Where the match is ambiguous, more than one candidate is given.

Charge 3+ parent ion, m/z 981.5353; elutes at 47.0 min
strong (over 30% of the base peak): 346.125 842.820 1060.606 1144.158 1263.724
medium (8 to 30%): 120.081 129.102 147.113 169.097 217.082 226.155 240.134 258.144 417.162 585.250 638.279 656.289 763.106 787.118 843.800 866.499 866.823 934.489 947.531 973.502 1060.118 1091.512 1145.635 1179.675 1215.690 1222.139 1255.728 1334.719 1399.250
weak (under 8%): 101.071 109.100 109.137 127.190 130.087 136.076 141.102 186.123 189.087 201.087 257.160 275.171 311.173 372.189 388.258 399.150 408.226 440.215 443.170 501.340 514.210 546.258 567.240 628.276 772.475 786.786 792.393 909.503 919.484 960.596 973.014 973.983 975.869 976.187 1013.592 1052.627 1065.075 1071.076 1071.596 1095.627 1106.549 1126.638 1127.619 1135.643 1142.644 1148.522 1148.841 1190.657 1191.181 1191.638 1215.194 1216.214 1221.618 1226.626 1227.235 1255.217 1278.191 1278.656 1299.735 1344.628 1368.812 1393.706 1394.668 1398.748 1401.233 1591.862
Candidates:
* SEEAPAAPAPKPDDVVLLEQIRDILQK: confident, 99%
Modified residues: none; Matched intensity: 61%; Bond coverage: 18 of 26; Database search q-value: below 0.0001; Protein: Large-conductance mechanosensitive channel (mscL, B2UQG9); Residues: 106-132; Species: Akkermansia muciniphila; Neutral mass: 2941.584 Da; Residues whose order the peaks leave open: S1-E2, P10-K11, P12-V16, Q20-I21, R22-D23
Marked peaks:
* 101.071 = Q immonium
* 129.102 = y1-18
* 130.087 = y1-17
* 141.102 = internal AP-28
* 147.113 = y1
* 169.097 = internal AP
* 189.087 = a2
* 201.087 = internal EA
* 217.082 = b2
* 226.155 = internal PK
* 240.134 = internal APA
* 257.160 = y2-18
* 258.144 = y2-17
* 275.171 = y2
* 311.173 = internal APAA
* 346.125 = b3
* 388.258 = y3
* 399.150 = b4-18
* 408.226 = internal PAAPA
* 417.162 = b4
* 501.340 = y4
* 514.210 = b5
* 567.240 = b6-18
* 585.250 = b6
* 638.279 = b7-18
* 656.289 = b7
* 772.475 = y6
* 866.499 = y24^3
* 909.503 = y25^3
* 947.531 = y16^2
* 975.869 = p-17^3
* 1013.592 = y8
* 1060.118 = y18^2
* 1095.627 = y19^2
* 1135.643 = y20-17^2
* 1142.644 = y9
* 1144.158 = y20^2
* 1179.675 = y21^2
* 1215.194 = y22^2
* 1215.690 = y22^2 M+1
* 1221.618 = b23^2
* 1255.217 = y23-17^2
* 1255.728 = y10
* 1263.724 = y23^2
* 1278.191 = b24^2
* 1334.719 = b25^2
* 1368.812 = y11
* 1398.748 = b26^2
* 1399.250 = b26^2 M+1

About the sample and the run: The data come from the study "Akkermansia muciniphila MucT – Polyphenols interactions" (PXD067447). Sample from Akkermansia muciniphila ATCC BAA-835. Experimental condition: strain: MucT (ATCC BAA-835); material: cells; medium: basal medium; treatment: vehicle control; time: 12 h. Digestion was done with trypsin. Which instrument and fragmentation? Orbitrap Exploris 480 and HCD.